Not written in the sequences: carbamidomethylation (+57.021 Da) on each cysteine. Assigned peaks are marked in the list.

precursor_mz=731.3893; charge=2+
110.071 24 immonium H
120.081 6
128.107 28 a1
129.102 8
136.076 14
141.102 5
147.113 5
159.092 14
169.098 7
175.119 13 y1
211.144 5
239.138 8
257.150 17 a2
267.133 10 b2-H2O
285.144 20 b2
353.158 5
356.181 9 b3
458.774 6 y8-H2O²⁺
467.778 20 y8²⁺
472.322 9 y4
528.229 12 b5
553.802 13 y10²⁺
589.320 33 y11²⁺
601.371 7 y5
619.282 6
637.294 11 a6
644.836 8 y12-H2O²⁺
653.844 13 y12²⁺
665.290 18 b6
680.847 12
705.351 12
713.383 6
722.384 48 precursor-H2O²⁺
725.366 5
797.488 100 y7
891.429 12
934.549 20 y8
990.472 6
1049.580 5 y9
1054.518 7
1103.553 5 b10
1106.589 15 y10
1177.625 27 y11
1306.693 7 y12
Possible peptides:
1. [Acetyl]-LEAGDHPVELLAR (prob. 0.99)
Modified residues: acetylation on the N-terminus
Formula: C64H104N18O21
Protein match: SPARC (SPARC, P09486)
Position in protein: 206-218
Residues whose order the peaks leave open: P7-V8, L11-A12

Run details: The sample is from Homo sapiens. Digested with trypsin. Peptide fragmentation: HCD.